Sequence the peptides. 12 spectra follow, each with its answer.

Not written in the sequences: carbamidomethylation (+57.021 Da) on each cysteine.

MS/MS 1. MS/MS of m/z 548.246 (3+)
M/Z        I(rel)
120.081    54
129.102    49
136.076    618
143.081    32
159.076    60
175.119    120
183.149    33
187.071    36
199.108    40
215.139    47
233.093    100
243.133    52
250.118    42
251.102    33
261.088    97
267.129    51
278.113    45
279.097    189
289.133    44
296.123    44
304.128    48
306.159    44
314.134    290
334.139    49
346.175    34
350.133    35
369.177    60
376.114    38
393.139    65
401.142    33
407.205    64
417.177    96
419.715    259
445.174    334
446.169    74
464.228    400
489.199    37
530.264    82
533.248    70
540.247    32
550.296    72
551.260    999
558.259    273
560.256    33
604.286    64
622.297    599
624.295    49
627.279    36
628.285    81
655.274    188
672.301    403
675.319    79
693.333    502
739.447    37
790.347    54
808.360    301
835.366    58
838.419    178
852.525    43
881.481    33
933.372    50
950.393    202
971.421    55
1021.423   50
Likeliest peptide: PTDMLNYDAASGTMR
Certainty: 99%
Interpreted peaks:
m/z 136.076: imm Y
m/z 143.081: internal AA
m/z 159.076: internal AS
m/z 175.119: y1+
m/z 187.071: internal DA
m/z 199.108: b2+
m/z 233.093: internal TM
m/z 250.118: internal NY-CO
m/z 251.102: internal YD-CO
m/z 267.129: y5-H2O++
m/z 278.113: internal NY
m/z 279.097: internal YD
m/z 289.133: y2-NH3+
m/z 296.123: b3-H2O+
m/z 306.159: y2+
m/z 314.134: b3+
m/z 350.133: internal YDA
m/z 393.139: internal NYD
m/z 407.205: y3+
m/z 417.177: a4+
m/z 445.174: b4+
m/z 464.228: y4+
m/z 530.264: a5+
m/z 533.248: y5-H2O+
m/z 540.247: b5-H2O+
m/z 551.260: y5+
m/z 558.259: b5+
m/z 604.286: y6-H2O+
m/z 622.297: y6+
m/z 655.274: b6-NH3+
m/z 672.301: b6+
m/z 675.319: y7-H2O+
m/z 693.333: y7+
m/z 790.347: y8-H2O+
m/z 808.360: y8+
m/z 835.366: b7+
m/z 933.372: b8-NH3+
m/z 950.393: b8+
m/z 971.421: y9+
m/z 1021.423: b9+

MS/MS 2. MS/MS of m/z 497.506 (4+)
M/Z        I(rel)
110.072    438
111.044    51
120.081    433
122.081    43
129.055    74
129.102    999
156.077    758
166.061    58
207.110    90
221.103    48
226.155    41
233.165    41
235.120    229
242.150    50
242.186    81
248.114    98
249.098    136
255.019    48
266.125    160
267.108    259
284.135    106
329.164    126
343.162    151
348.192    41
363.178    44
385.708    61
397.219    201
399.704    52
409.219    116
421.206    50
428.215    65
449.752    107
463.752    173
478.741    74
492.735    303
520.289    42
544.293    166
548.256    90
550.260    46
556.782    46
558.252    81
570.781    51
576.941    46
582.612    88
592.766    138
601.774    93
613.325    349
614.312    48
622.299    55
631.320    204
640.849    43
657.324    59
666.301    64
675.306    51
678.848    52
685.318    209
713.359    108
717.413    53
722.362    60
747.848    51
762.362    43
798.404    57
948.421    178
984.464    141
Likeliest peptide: IKPHQGQHIGEMSFLQH
Certainty: 99%
Interpreted peaks:
m/z 110.072: imm H
m/z 120.081: imm F
m/z 156.077: y1+
m/z 226.155: internal KP
m/z 235.120: internal PH
m/z 242.150: internal LQ
m/z 242.186: b2+
m/z 266.125: y2-H2O+
m/z 267.108: y2-NH3+
m/z 284.135: y2+
m/z 348.192: internal SFL
m/z 363.178: internal PHQ
m/z 397.219: y3+
m/z 409.219: b11+++
m/z 463.752: b8++
m/z 520.289: b9++
m/z 544.293: y4+
m/z 548.256: internal PHQGQ
m/z 550.260: y14+++
m/z 582.612: y15+++
m/z 613.325: b11++
m/z 631.320: y5+
m/z 678.848: b12++
m/z 685.318: internal PHQGQH
m/z 713.359: b13-H2O++
m/z 722.362: b13++
m/z 747.848: y13-NH3++
m/z 762.362: y6+
m/z 948.421: y8+

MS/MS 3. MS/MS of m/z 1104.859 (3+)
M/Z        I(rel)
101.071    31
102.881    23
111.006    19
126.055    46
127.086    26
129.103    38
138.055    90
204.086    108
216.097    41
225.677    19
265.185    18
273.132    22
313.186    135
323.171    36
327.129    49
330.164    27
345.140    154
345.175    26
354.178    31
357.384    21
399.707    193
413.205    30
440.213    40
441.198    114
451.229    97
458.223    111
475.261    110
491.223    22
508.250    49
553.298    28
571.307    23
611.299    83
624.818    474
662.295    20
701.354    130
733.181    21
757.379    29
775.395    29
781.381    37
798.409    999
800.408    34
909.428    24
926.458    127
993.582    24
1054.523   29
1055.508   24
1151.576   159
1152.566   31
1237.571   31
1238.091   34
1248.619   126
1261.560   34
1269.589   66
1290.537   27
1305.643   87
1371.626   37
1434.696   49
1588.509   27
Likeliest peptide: QSEILGFPSKPSTM[Oxidation]ETEEGPPQQPPETRAQ
Certainty: 90%
Interpreted peaks:
m/z 101.071: a1+
m/z 216.097: b2+
m/z 313.186: internal PSK
m/z 323.171: internal PPQ
m/z 327.129: b3-H2O+
m/z 330.164: internal SEI
m/z 345.140: b3+
m/z 354.178: internal PQQ
m/z 399.707: y7++
m/z 440.213: b4-H2O+
m/z 441.198: b4-NH3+
m/z 451.229: internal PPQQ
m/z 458.223: b4+
m/z 475.261: y4+
m/z 553.298: b5-H2O+
m/z 571.307: b5+
m/z 611.299: b6-NH3+
m/z 624.818: y11++
m/z 701.354: y6+
m/z 757.379: b7-H2O+
m/z 775.395: b7+
m/z 781.381: y7-NH3+
m/z 798.409: y7+
m/z 926.458: y8+
m/z 1054.523: y9+
m/z 1151.576: y10+
m/z 1248.619: y11+
m/z 1269.589: y23++
m/z 1305.643: y12+
m/z 1371.626: y25++
m/z 1434.696: y13+

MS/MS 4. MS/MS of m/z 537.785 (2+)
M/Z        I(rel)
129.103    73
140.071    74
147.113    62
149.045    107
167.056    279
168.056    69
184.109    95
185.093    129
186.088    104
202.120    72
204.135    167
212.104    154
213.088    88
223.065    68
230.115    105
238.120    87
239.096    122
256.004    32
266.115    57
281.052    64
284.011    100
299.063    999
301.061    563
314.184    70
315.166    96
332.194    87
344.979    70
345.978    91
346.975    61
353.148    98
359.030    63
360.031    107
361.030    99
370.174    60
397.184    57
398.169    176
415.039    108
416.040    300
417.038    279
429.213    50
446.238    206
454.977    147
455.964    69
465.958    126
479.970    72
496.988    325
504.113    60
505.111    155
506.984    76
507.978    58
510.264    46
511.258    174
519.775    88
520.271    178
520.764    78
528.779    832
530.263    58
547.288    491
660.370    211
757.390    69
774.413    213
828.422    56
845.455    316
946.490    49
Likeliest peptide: QTANLTNQGK
Certainty: 99%
Interpreted peaks:
m/z 129.103: y1-H2O+
m/z 147.113: y1+
m/z 202.120: a2+
m/z 204.135: y2+
m/z 212.104: b2-H2O+
m/z 213.088: b2-NH3+
m/z 230.115: b2+
m/z 314.184: y3-H2O+
m/z 315.166: y3-NH3+
m/z 332.194: y3+
m/z 397.184: b4-H2O+
m/z 398.169: b4-NH3+
m/z 429.213: y4-NH3+
m/z 446.238: y4+
m/z 511.258: b5-NH3+
m/z 528.779: precursor-H2O++
m/z 530.263: y5-NH3+
m/z 547.288: y5+
m/z 660.370: y6+
m/z 757.390: y7-NH3+
m/z 774.413: y7+
m/z 828.422: y8-NH3+
m/z 845.455: y8+

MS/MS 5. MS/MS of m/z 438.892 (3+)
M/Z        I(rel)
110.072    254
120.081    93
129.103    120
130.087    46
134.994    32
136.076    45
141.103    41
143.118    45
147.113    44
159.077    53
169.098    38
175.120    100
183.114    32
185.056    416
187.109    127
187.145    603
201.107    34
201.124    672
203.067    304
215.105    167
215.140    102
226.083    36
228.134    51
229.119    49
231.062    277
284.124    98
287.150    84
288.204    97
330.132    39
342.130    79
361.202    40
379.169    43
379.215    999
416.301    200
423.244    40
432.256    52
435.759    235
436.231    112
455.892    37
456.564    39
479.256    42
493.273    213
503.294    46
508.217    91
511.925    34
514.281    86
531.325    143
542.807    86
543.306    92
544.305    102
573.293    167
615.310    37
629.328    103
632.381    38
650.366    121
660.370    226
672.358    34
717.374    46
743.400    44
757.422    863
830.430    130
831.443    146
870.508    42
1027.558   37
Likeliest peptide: DDVDLPEDLRK
Certainty: 99%
Interpreted peaks:
m/z 129.103: y1-H2O+
m/z 130.087: y1-NH3+
m/z 147.113: y1+
m/z 187.109: internal DV-CO
m/z 201.124: internal DL-CO
m/z 203.067: a2+
m/z 215.105: internal DV
m/z 229.119: internal DL
m/z 231.062: b2+
m/z 330.132: b3+
m/z 342.130: internal PED
m/z 379.215: y6++
m/z 416.301: y3+
m/z 435.759: y7++
m/z 493.273: y8++
m/z 531.325: y4+
m/z 542.807: y9++
m/z 543.306: y9++ 13C
m/z 660.370: y5+
m/z 757.422: y6+
m/z 870.508: y7+

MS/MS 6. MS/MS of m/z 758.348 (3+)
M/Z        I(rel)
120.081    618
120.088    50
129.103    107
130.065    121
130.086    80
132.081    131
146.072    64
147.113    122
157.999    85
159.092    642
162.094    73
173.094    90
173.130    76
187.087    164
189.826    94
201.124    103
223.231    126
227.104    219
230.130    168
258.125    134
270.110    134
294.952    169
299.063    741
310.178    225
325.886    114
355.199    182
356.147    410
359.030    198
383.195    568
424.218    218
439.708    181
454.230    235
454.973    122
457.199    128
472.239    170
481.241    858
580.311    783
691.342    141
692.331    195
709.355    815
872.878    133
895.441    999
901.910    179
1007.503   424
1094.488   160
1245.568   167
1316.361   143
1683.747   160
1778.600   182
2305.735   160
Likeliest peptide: EASLAPEETTDSFWEVGNYK
Certainty: 90%
Interpreted peaks:
m/z 120.081: imm F
m/z 129.103: y1-H2O+
m/z 130.086: y1-NH3+
m/z 147.113: y1+
m/z 159.092: imm W
m/z 173.094: a2+
m/z 173.130: internal SL-CO
m/z 201.124: internal SL
m/z 227.104: internal PE
m/z 270.110: b3-H2O+
m/z 310.178: y2+
m/z 356.147: internal PEE
m/z 383.195: b4-H2O+
m/z 424.218: y3+
m/z 439.708: y7-NH3++
m/z 454.230: b5-H2O+
m/z 472.239: b5+
m/z 481.241: y4+
m/z 580.311: y5+
m/z 691.342: y6-H2O+
m/z 692.331: y6-NH3+
m/z 709.355: y6+
m/z 895.441: y7+

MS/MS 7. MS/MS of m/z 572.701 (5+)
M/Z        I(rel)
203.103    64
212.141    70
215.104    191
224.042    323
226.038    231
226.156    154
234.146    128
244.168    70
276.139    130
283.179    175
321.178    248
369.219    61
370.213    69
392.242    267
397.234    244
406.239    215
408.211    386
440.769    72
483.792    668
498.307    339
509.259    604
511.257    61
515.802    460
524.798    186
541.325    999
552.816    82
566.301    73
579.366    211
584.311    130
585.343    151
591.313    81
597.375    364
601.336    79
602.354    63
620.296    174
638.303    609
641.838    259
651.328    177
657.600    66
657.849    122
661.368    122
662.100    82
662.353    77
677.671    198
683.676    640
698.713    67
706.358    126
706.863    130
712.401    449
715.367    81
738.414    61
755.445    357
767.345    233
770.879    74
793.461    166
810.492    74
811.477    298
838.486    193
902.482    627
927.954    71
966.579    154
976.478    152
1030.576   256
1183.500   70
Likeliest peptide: DVGPKSKVPPSTQVKKGEETEETSSSK
Certainty: 99%
Interpreted peaks:
m/z 215.104: b2+
m/z 234.146: y2+
m/z 283.179: internal GPK
m/z 321.178: y3+
m/z 370.213: internal GPKS
m/z 397.234: b8-H2O++
m/z 406.239: b8++
m/z 408.211: y4+
m/z 509.259: y5+
m/z 511.257: internal PPSTQ
m/z 566.301: b6-H2O+
m/z 584.311: b6+
m/z 620.296: y6-H2O+
m/z 638.303: y6+
m/z 651.328: y18+++
m/z 661.368: b13++
m/z 683.676: y19+++
m/z 712.401: b7+
m/z 767.345: y7+
m/z 793.461: b8-H2O+
m/z 811.477: b8+
m/z 927.954: y17++
m/z 976.478: y18++
m/z 1183.500: y11+

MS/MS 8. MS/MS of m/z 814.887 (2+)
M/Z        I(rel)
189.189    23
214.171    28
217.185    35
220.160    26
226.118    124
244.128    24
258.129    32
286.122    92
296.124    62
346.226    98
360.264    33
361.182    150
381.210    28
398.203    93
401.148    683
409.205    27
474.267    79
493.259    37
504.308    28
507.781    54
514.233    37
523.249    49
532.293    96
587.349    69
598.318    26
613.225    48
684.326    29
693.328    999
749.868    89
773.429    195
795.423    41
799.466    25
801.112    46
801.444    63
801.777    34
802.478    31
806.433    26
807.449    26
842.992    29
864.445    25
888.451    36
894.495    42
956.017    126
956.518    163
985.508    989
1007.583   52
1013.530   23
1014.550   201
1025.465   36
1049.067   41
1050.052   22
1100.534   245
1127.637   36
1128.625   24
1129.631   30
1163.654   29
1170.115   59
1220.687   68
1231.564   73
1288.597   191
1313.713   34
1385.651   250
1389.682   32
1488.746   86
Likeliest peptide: [Carbamyl]-SLPGMDPDWLIGER
Certainty: 99%
Interpreted peaks:
m/z 226.118: b2-H2O+
m/z 244.128: b2+
m/z 286.122: internal PGM
m/z 361.182: y3+
m/z 398.203: b4+
m/z 401.148: internal PGMD
m/z 474.267: y4+
m/z 493.259: y8++
m/z 587.349: y5+
m/z 613.225: internal PGMDPD
m/z 684.326: y12-H2O++
m/z 693.328: y12++
m/z 749.868: y13++
m/z 773.429: y6+
m/z 888.451: y7+
m/z 985.508: y8+
m/z 1100.534: y9+
m/z 1231.564: y10+
m/z 1288.597: y11+
m/z 1385.651: y12+

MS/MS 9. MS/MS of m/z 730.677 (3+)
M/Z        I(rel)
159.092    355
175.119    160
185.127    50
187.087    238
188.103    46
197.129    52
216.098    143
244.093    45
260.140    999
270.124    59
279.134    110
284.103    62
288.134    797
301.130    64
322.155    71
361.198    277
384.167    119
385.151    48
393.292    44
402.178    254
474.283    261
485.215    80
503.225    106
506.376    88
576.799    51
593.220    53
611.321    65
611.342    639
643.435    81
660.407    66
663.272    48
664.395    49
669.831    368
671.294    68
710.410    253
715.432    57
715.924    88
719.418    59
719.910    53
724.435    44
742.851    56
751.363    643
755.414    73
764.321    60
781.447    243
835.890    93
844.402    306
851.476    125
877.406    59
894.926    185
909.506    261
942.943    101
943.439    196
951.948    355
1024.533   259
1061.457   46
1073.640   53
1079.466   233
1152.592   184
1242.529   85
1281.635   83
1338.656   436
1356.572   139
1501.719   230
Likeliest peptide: TWNTWYGEQDQAVHLWR
Certainty: 99%
Interpreted peaks:
m/z 159.092: imm W
m/z 175.119: y1+
m/z 188.103: internal NT-CO
m/z 216.098: internal NT
m/z 244.093: internal QD
m/z 260.140: a2+
m/z 270.124: b2-H2O+
m/z 288.134: b2+
m/z 301.130: internal WN
m/z 361.198: y2+
m/z 384.167: b3-H2O+
m/z 385.151: b3-NH3+
m/z 402.178: b3+
m/z 474.283: y3+
m/z 485.215: b4-H2O+
m/z 503.225: b4+
m/z 576.799: y9++
m/z 611.342: y4+
m/z 669.831: y11++
m/z 671.294: b5-H2O+
m/z 710.410: y5+
m/z 742.851: y12-NH3++
m/z 751.363: y12++
m/z 781.447: y6+
m/z 835.890: y13-NH3++
m/z 844.402: y13++
m/z 894.926: y14++
m/z 909.506: y7+
m/z 942.943: y15-H2O++
m/z 943.439: y15-NH3++
m/z 951.948: y15++
m/z 1024.533: y8+
m/z 1152.592: y9+
m/z 1281.635: y10+
m/z 1338.656: y11+
m/z 1501.719: y12+

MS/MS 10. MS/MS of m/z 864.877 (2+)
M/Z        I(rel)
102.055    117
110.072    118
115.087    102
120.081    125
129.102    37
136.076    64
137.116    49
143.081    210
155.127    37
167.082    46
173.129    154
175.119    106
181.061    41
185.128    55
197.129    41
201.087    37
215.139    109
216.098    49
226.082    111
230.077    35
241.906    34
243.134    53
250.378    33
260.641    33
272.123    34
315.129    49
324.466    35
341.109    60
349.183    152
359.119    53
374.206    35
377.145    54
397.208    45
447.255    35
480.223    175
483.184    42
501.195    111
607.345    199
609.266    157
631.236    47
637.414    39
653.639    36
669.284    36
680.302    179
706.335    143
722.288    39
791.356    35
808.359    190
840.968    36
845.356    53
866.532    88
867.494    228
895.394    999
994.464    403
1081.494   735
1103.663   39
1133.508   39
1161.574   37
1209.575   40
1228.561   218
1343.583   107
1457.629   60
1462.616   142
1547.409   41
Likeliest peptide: AAENDFSVSQAEMSSR
Certainty: 99%
Interpreted peaks:
m/z 102.055: imm E
m/z 115.087: a2+
m/z 120.081: imm F
m/z 143.081: b2+
m/z 175.119: y1+
m/z 201.087: internal AE
m/z 216.098: internal SQ
m/z 230.077: internal ND
m/z 272.123: b3+
m/z 315.129: internal AEN
m/z 341.109: internal END-H2O
m/z 349.183: y3+
m/z 359.119: internal END
m/z 377.145: internal NDF
m/z 480.223: y4+
m/z 483.184: b5-H2O+
m/z 501.195: b5+
m/z 609.266: y5+
m/z 631.236: b6-NH3+
m/z 680.302: y6+
m/z 808.359: y7+
m/z 895.394: y8+
m/z 994.464: y9+
m/z 1081.494: y10+
m/z 1228.561: y11+
m/z 1343.583: y12+
m/z 1457.629: y13+

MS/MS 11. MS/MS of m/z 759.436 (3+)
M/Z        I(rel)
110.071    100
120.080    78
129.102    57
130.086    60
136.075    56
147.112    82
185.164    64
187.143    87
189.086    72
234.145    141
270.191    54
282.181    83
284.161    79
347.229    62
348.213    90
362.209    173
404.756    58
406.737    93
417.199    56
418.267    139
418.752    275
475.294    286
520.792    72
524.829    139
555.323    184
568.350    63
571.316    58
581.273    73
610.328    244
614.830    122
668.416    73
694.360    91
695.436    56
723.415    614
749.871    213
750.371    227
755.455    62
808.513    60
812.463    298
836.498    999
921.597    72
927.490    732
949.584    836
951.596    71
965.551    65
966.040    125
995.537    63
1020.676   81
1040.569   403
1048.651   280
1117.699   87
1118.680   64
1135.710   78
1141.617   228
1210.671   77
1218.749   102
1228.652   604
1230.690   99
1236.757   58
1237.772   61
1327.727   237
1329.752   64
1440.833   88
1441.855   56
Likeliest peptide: LRPENLLLVSTLDGSLHALSK
Certainty: 99%
Interpreted peaks:
m/z 110.071: imm H
m/z 129.102: y1-H2O+
m/z 130.086: y1-NH3+
m/z 147.112: y1+
m/z 189.086: internal ST
m/z 234.145: y2+
m/z 270.191: b2+
m/z 347.229: y3+
m/z 362.209: b6++
m/z 406.737: y8++
m/z 417.199: internal STLD
m/z 418.267: y4+
m/z 418.752: b7++
m/z 475.294: b8++
m/z 520.792: y10++
m/z 524.829: b9++
m/z 555.323: y5+
m/z 568.350: b10++
m/z 571.316: y11++
m/z 610.328: b5+
m/z 614.830: y12++
m/z 668.416: y6+
m/z 723.415: b6+
m/z 755.455: y7+
m/z 812.463: y8+
m/z 836.498: b7+
m/z 927.490: y9+
m/z 949.584: b8+
m/z 965.551: b18++
m/z 995.537: y19-NH3++
m/z 1040.569: y10+
m/z 1048.651: b9+
m/z 1141.617: y11+
m/z 1228.652: y12+
m/z 1327.727: y13+
m/z 1440.833: y14+

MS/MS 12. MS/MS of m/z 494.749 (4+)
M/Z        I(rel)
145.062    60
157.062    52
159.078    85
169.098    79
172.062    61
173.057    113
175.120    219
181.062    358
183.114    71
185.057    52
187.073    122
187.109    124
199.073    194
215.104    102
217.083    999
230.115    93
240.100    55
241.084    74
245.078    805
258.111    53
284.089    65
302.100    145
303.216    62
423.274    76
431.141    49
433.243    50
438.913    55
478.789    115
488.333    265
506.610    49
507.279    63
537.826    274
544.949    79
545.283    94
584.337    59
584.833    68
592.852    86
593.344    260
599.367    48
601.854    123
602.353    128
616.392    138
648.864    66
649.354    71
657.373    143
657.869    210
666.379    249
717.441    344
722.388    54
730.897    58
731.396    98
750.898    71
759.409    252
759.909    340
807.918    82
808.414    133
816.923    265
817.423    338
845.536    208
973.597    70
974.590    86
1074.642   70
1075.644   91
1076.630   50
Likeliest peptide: DEVDGEEQTQKTQGKKR
Certainty: 99%
Interpreted peaks:
m/z 145.062: internal DG-CO
m/z 159.078: internal GE-CO
m/z 173.057: internal DG
m/z 175.120: y1+
m/z 187.073: internal GE
m/z 187.109: internal VD-CO
m/z 215.104: internal VD
m/z 217.083: a2+
m/z 230.115: internal QT
m/z 240.100: internal EQ-H2O
m/z 245.078: b2+
m/z 258.111: internal EQ
m/z 284.089: internal DGE-H2O
m/z 302.100: internal DGE
m/z 303.216: y2+
m/z 423.274: y7++
m/z 431.141: internal DGEE
m/z 478.789: y8-NH3++
m/z 488.333: y4+
m/z 506.610: y13+++
m/z 537.826: y9++
m/z 544.949: y14+++
m/z 545.283: y14+++ 13C
m/z 592.852: y10-H2O++
m/z 593.344: y10-NH3++
m/z 599.367: y5-NH3+
m/z 601.854: y10++
m/z 602.353: y10++ 13C
m/z 616.392: y5+
m/z 657.373: y11-H2O++
m/z 657.869: y11-NH3++
m/z 666.379: y11++
m/z 717.441: y6+
m/z 722.388: y12-NH3++
m/z 730.897: y12++
m/z 731.396: y12++ 13C
m/z 750.898: y13-NH3++
m/z 759.409: y13++
m/z 759.909: y13++ 13C
m/z 807.918: y14-H2O++
m/z 808.414: y14-NH3++
m/z 816.923: y14++
m/z 817.423: y14++ 13C
m/z 845.536: y7+
m/z 973.597: y8+
m/z 1074.642: y9+
m/z 1075.644: y9+ 13C

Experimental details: Sampled organism(s): Homo sapiens. Fragmentation | HCD.